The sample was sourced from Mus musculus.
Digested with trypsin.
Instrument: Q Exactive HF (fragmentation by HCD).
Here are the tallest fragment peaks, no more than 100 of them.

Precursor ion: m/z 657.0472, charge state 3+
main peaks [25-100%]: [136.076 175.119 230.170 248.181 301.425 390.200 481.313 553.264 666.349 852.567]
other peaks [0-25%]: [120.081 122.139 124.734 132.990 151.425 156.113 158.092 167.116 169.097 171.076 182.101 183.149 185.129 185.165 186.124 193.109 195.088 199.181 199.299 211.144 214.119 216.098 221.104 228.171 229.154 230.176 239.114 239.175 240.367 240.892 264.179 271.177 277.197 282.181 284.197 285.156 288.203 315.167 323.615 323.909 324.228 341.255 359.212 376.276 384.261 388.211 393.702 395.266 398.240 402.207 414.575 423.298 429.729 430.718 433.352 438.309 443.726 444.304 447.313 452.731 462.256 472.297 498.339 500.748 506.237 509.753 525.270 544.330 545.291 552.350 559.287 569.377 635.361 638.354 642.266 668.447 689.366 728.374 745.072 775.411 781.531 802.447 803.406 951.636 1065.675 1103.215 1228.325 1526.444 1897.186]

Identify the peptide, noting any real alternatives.
1. (tmt)-C(cam)YLHTNVALVAPLLR 99%

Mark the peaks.
136.076: Imm-Y | 158.092: y1-NH3 | 169.097: internal AP | 175.119: y1 | 183.149: internal PL-CO | 185.129: internal AL | 186.124: internal NV-CO | 211.144: internal PL | 214.119: internal NV | 216.098: internal TN | 221.104: internal HT-H2O | 230.170: whole tag | 239.114: internal HT | 271.177: y2-NH3 | 282.181: internal APL | 284.197: internal VAL | 285.156: internal NVA | 288.203: y2 | 315.167: internal TNV | 324.228: internal PLL | 384.261: y3-NH3 | 390.200: b1 | 395.266: internal APLL | 398.240: internal NVAL | 402.207: b4²⁺ | 443.726: b5-H2O²⁺ | 452.731: b5²⁺ | 481.313: y4-NH3 | 498.339: y4 | 500.748: b6-H2O²⁺ | 509.753: b6²⁺ | 525.270: a2 | 552.350: y5-NH3 | 553.264: b2 | 559.287: b7²⁺ | 569.377: y5 | 638.354: a3 | 666.349: b3 | 668.447: y6 | 775.411: a4 | 781.531: y7 | 803.406: b4 | 852.567: y8 | 951.636: y9 | 1065.675: y10

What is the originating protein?
Vam6/Vps39-like protein (Vps39, Q8R5L3), residues 467 to 481; it is shared, with other genes numbering 1.

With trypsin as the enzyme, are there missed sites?
None were missed.